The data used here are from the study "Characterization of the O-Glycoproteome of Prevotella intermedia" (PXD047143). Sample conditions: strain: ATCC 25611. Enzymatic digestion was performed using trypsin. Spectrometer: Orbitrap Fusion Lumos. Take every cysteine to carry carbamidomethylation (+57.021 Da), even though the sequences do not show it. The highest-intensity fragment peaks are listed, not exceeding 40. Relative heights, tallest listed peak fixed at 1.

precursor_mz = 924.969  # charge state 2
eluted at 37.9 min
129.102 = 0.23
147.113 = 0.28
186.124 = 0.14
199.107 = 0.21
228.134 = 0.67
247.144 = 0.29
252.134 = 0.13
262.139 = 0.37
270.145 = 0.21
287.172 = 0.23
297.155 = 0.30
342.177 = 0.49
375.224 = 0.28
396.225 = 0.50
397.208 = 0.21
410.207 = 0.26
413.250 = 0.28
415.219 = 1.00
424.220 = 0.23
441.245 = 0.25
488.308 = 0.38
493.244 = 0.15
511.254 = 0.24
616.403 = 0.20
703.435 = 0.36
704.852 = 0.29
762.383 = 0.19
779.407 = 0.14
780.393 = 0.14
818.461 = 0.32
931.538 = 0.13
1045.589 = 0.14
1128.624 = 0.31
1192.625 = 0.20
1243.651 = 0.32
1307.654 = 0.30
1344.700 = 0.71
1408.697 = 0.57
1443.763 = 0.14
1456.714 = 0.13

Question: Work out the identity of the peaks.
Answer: 147.113 y_1 | 262.139 y_2 | 375.224 y_3 | 488.308 y_4 | 616.403 y_5 | 703.435 y_6 | 818.461 y_7 | 931.538 y_8 | 1045.589 y_9 | 1192.625 y_10 | 1307.654 y_11 | 1408.697 y_12 | 704.852 y_12 2+ | 228.134 b_3 | 342.177 b_4 | 441.245 b_5 | 129.102 y_1-H2O | 1128.624 y_10-CH4SO | 1243.651 y_11-CH4SO | 1344.700 y_12-CH4SO | 1443.763 y_13-CH4SO | 424.220 b_5-NH3 | 1456.714 b_14-H2O | 413.250 a_5

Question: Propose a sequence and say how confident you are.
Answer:
  GGLNVTDM[+15.9949]NLDSKLLDK (0.99)

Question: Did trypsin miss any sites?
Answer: Yes: after K13 (1 in all).

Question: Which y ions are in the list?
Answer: y1, y2, y3, y4, y5, y6, y7, y8, y9, y10, y11 and y12.